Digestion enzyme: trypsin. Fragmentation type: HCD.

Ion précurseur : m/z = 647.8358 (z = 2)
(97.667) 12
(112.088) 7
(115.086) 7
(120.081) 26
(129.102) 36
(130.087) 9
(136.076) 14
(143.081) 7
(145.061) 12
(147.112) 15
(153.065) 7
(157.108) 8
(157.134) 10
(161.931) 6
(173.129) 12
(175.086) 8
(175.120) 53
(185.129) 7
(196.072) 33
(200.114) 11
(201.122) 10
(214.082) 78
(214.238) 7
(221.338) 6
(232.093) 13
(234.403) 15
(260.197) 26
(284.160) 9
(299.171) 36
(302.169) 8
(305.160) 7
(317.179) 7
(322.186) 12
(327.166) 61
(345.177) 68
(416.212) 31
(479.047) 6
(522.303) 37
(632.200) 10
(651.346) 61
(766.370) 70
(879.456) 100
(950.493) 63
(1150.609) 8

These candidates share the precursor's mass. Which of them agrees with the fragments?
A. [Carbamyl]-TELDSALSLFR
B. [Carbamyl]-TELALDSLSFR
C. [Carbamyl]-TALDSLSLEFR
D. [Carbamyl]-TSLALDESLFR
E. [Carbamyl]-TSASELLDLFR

D
For the b and y ions, the match counts are 5 for A, 5 for B, 5 for C, 12 for D and 5 for E.

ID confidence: 0.99
Peak labels: 879.456 [y7+], 214.082 [b2-H2O+], 766.370 [y6+], 345.177 [b3+], 950.493 [y8+], 651.346 [y5+], 327.166 [b3-H2O+], 175.120 [y1+], 522.303 [y4+], 416.212 [b4+], 120.081 [imm F], 232.093 [b2+], 173.129 [int(SL-CO)], 322.186 [y2+], 145.061 [b1+], 157.134 [int(LA-CO)], 201.122 [int(SL)], 1150.609 [y10+], 157.108 [y1-H2O+], 317.179 [a3+], 305.160 [y2-NH3+], 112.088 [imm R-NH3], 185.129 [int(LA)]